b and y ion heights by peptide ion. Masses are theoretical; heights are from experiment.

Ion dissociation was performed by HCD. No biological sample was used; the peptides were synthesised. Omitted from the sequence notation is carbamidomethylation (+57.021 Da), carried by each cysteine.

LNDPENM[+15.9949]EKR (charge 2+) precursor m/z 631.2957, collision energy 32
175.119	150	y1
228.134	220	b2
303.214	170	y2
343.161	260	b3
432.257	40	y3
460.219	999	y7++
517.732	140	y8++
574.754	150	y9++
579.292	40	y4
693.335	160	y5
822.377	110	y6
919.430	689	y7
1034.457	180	y8
1148.500	40	y9

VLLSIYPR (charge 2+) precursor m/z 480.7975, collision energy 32
175.119	30	y1
213.160	400	b2
272.172	80	y2
435.235	140	y3
548.319	180	y4
635.351	709	y5
748.435	999	y6
861.519	140	y7

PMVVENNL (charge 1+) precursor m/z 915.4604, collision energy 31
229.101	719	b2
246.145	40	y2
328.169	999	b3
360.188	50	y3
427.237	330	b4
556.280	250	b5
670.323	100	b6
784.366	50	b7

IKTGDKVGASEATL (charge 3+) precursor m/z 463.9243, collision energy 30
132.102	999	y1
233.150	360	y2
242.186	380	b2
258.145	30	b5++
343.234	60	b3
371.727	10	b7++
435.756	20	b9++
479.272	30	b10++
515.282	70	b5
543.793	260	b11++
579.312	270	b12++
629.836	170	b13++
643.377	50	b6
742.446	30	b7
799.467	10	b8
870.504	40	b9
957.536	20	b10
1086.579	30	b11
1157.616	60	b12

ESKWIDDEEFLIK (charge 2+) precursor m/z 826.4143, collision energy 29
147.113	310	y1
217.082	30	b2
260.197	340	y2
345.177	230	b3
373.281	140	y3
520.349	180	y4
531.256	460	b4
566.743	50	b9++
640.278	60	b10++
644.340	190	b5
649.392	90	y5
654.330	20	y10++
696.820	30	b11++
718.377	569	y11++
759.367	100	b6
761.893	320	y12++
778.435	170	y6
874.394	60	b7
893.461	260	y7
1003.437	30	b8
1008.488	849	y8
1121.573	999	y9
1132.479	80	b9
1279.548	110	b10
1307.652	849	y10
1392.632	120	b11
1435.747	30	y11
1505.716	50	b12

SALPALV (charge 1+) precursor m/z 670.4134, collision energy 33
118.086	32	y1
231.170	149	y2
272.160	181	b3
369.213	223	b4
440.250	829	b5
553.334	999	b6

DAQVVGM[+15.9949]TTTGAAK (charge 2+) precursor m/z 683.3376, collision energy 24
147.113	30	y1
187.071	70	b2
218.150	60	y2
289.187	10	y3
315.130	490	b3
346.208	40	y4
414.198	609	b4
447.256	40	y5
476.742	20	y10++
513.267	270	b5
526.276	30	y11++
548.304	40	y6
570.288	40	b6
590.306	130	y12++
649.352	80	y7
717.324	20	b7
796.387	90	y8
818.371	10	b8
853.408	999	y9
952.477	829	y10
1051.545	280	y11
1148.525	30	b12
1219.562	10	b13